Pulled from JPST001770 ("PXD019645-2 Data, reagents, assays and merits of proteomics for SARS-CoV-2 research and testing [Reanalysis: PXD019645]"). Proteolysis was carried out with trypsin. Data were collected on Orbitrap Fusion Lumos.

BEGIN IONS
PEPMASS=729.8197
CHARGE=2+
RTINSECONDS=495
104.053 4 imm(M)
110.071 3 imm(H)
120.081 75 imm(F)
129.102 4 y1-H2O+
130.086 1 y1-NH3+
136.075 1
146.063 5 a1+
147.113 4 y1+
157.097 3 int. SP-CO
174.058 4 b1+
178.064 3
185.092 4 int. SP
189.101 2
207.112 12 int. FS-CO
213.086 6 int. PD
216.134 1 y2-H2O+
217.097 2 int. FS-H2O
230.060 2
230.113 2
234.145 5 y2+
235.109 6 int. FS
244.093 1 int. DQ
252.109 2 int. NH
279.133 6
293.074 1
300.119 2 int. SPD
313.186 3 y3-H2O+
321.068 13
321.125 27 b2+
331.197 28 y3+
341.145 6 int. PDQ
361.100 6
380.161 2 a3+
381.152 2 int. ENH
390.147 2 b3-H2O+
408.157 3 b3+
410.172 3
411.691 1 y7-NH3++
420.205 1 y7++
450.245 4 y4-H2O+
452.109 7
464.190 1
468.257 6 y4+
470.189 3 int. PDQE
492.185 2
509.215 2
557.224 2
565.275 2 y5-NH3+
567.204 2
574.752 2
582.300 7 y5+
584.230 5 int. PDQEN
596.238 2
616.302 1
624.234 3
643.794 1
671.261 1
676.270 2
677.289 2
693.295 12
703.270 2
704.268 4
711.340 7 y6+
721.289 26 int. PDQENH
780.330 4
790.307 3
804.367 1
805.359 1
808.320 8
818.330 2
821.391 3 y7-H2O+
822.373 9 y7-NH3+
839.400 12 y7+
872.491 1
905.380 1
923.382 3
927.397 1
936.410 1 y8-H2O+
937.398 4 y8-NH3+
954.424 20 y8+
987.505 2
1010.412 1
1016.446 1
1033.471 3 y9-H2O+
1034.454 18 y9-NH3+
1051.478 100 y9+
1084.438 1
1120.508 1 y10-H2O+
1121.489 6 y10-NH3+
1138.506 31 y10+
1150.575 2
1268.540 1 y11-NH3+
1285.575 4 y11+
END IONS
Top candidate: [+42.0106]-MFSPDQENHPSK
Match confidence: secure
Could also be: nothing close
Molecular formula: C62H91N17O22S | Monoisotopic mass: 1457.6245 Da | Explained intensity: 80% | Order taken from the database: none